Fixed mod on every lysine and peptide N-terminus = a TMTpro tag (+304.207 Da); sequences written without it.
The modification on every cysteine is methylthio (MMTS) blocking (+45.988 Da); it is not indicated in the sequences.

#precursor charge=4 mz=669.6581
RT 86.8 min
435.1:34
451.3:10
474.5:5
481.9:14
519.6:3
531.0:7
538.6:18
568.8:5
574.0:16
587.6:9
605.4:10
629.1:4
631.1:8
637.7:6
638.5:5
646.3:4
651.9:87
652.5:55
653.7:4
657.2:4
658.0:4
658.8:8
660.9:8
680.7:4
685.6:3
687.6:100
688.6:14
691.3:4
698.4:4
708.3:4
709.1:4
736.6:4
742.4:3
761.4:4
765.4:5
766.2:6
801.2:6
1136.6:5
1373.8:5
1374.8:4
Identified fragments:
  451.3 y1
  605.4 y3
  519.6 y4^2
  651.9 y7^2
  765.4 y9^2
  801.2 y10^2
  481.9 b6^2
  538.6 b7^2
  574.0 b8^2
  631.1 b9^2
  1373.8 b10
  687.6 b10^2
  587.6 y3-18
  1374.8 b10 iso1
Best hit: MALDNLLANLPPAKPGK
Match confidence: firm
Chemical formula: C103[13C]21H210N24[15N]6O31S | Theoretical neutral mass: 2674.6026 Da | Bond coverage: 8 of 16 | Precursor neutral mass: 2674.603 Da | Order not shown by the fragments: M1-L6, P11-A13, P15-G16

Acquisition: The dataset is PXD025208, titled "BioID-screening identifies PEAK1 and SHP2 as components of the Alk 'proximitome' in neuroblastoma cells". The sample material stems from Homo sapiens. Conditions of this sample: strain: neuroblastoma cell line expressing inducible ALK-BirA*; material: cells; extract: streptavidin pull-down of biotinylated proteins. Digestion: trypsin. Peptides were fragmented with CID and the spectra were recorded on Orbitrap Fusion Lumos. Low-resolution MS/MS; allow 0.5 m/z on fragment masses.